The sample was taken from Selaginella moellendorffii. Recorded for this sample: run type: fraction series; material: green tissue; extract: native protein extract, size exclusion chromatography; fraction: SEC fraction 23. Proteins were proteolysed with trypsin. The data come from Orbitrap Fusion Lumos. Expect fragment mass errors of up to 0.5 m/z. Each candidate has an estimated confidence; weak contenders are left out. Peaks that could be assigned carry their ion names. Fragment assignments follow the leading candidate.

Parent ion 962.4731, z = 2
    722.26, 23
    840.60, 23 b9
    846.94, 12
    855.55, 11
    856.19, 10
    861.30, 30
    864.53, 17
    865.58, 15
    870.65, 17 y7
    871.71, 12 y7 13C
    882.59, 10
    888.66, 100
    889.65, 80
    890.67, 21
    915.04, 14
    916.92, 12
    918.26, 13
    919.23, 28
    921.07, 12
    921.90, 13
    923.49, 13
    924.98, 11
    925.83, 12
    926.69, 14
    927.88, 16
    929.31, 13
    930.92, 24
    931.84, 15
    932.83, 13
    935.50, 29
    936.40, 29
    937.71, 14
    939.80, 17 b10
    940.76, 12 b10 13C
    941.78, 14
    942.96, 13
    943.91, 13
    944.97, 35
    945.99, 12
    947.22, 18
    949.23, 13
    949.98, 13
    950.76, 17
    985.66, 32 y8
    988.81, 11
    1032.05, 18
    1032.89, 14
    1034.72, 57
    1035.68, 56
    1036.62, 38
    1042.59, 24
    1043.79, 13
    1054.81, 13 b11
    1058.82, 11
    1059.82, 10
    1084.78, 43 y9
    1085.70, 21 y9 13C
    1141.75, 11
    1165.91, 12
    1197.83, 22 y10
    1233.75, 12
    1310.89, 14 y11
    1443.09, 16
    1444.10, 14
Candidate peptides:
1. VGEAGAELIVDYTSENTR (0.90)
Mods: none
Calculated mass: 1922.9222 Da
Precursor error: +4.9 ppm
Matched intensity: 17%
Bonds covered: 5 of 17
Neutral mass: 1922.932 Da
Order taken from the database: V1-E7, Y12-R18